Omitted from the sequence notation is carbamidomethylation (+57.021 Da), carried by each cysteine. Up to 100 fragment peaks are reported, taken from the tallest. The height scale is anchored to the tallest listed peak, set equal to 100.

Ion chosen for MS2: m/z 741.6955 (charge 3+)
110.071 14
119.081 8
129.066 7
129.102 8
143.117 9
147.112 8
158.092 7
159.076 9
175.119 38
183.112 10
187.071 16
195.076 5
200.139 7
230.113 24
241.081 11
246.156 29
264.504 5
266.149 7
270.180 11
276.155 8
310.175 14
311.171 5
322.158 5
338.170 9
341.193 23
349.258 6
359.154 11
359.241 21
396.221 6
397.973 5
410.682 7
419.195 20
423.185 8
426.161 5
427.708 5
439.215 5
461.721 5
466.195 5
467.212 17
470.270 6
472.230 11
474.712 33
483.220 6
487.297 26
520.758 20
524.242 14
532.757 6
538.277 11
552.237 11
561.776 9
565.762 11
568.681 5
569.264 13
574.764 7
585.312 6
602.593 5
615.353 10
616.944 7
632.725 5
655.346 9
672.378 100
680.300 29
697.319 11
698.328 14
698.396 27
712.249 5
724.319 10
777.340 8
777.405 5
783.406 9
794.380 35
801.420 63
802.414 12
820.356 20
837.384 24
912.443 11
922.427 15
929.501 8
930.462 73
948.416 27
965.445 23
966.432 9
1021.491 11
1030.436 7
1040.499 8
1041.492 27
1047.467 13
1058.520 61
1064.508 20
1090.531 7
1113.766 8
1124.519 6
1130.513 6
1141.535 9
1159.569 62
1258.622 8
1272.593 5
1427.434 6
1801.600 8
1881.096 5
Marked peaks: y1 = 175.119 | y2 = 246.156 | y3 = 359.241 | y4 = 487.297 | y5 = 615.353 | y6 = 672.378 | y7 = 801.420 | y8 = 930.462 | y9 = 1058.520 | y10 = 1159.569 | b2 = 187.071 | b5 = 552.237 | b6 = 680.300 | b7 = 837.384 | b7++ = 419.195 | b8 = 965.445 | b8++ = 483.220 | b9 = 1064.508 | b9++ = 532.757 | y1-NH3 = 158.092 | y4-NH3 = 470.270 | y6-NH3 = 655.346 | y7-H2O = 783.406 | y8-H2O = 912.443 | y9-NH3 = 1041.492 | y9-H2O++ = 520.758 | b7-NH3 = 820.356 | b7-NH3++ = 410.682 | b8-NH3 = 948.416 | b8-NH3++ = 474.712 | b9-NH3++ = 524.242 | b10-NH3++ = 574.764 | a2 = 159.076 | int(TQ) = 230.113 | int(TQE) = 359.154 | immonium H = 110.071
Peptide candidates:
* ADLDHQR(+0.98)QVTQEEGQQLAR: confident, 99%
Theoretical neutral mass: 2222.0676 Da | Bond coverage: 15 of 18 | Organism: Homo sapiens | Measured neutral mass: 2222.065 Da

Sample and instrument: Species of origin: Homo sapiens. Proteins were proteolysed with trypsin. Fragmentation | HCD.